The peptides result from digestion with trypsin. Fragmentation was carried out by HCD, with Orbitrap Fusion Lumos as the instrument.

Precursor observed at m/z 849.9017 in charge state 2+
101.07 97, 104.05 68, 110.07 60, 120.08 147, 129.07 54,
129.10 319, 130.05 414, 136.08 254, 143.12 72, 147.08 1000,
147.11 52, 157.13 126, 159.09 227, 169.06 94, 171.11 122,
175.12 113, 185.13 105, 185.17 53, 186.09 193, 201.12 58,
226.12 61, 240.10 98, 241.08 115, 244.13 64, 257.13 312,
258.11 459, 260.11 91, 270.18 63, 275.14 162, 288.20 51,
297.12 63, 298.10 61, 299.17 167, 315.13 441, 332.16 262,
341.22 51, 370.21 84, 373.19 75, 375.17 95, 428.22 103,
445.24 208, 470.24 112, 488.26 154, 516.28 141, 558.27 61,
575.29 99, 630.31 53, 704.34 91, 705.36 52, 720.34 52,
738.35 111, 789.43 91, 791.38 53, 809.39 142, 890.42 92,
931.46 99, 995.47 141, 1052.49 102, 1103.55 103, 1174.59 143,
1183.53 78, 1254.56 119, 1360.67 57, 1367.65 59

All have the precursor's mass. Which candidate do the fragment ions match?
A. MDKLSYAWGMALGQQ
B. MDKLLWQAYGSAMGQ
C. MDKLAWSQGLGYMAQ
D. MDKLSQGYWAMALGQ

MDKLSYAWGMALGQQ, option A.

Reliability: confident
Labelled peaks:
mz,ion
147.08,y1
258.11,y2-NH3
315.13,y3-NH3
130.05,y1-NH3
257.13,y2-H2O
332.16,y3
136.08,Y immonium
159.09,W immonium
445.24,y4
186.09,int(GQ)
299.17,int(LGQ)
275.14,y2
488.26,b4
809.39,b7
516.28,y5
995.47,b8
157.13,int(AL-CO)
171.11,int(LG)
1254.56,b11
470.24,b4-H2O
738.35,b6
185.13,int(AL)
428.22,y4-NH3
1052.49,b9
575.29,b5
101.07,Q immonium
375.17,b3
890.42,y8
704.34,y7
260.11,int(GMA)
370.21,int(ALGQ)
1183.53,b10
373.19,int(GMAL)
143.12,int(LG-CO)
104.05,M immonium
244.13,int(DK)
1367.65,b12
201.12,int(LS)
129.07,y1-H2O
791.38,b7-H2O
720.34,b6-H2O